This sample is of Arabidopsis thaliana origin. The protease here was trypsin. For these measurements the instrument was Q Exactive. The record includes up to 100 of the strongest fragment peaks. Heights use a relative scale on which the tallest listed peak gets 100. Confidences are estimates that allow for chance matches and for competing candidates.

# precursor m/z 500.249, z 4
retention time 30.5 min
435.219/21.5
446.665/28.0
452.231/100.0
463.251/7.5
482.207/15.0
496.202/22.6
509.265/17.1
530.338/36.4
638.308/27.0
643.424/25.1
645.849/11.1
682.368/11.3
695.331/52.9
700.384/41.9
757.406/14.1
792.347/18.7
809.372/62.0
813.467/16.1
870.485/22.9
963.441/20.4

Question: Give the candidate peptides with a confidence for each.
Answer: KHLYSAIGM(+15.99)ATNGWYNR - 0.99

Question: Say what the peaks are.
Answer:
y3: 452.23
y4: 638.31
y5: 695.33
y6: 809.37
b6: 700.38
b7: 813.47
b8: 870.49
b9(2+): 509.27
b12(3+): 435.22
y6-NH3: 792.35
y8-H2O: 963.44
b6-H2O: 682.37

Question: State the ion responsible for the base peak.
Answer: The peak at m/z 452.231 is assigned to y3, which represents the last 3 residues (YNR), charge 1+.

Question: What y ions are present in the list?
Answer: y3, y4, y5 and y6.

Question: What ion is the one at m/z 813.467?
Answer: m/z 813.467 is due to b7, that is, the first 7 residues (KHLYSAI), charge 1+.

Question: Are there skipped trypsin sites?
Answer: 1 altogether: after K1.